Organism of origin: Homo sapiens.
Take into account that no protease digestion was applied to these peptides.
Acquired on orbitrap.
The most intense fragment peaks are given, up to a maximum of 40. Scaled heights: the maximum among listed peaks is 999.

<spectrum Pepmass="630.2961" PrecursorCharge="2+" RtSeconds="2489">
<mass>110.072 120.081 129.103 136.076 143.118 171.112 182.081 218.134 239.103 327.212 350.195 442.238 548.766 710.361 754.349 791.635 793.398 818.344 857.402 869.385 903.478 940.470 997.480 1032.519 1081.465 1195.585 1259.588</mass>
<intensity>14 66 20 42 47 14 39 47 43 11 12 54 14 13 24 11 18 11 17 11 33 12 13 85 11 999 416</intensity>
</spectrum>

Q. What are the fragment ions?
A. 182.08 (y1) | 239.10 (y2) | 818.34 (y6) | 171.11 (b2) | 327.21 (b3) | 442.24 (b4) | 754.35 (y6-CH4SO) | 710.36 (b6-NH3) | 857.40 (b7-NH3) | 143.12 (a2) | 120.08 (Imm-F) | 136.08 (Imm-Y)

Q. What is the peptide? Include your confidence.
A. AVRDREM[Oxidation]FGY
How sure: very high

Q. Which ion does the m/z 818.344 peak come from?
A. m/z 818.344 = y6; the last 6 residues (REMFGY), charge 1+.

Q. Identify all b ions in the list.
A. b2, b3 and b4.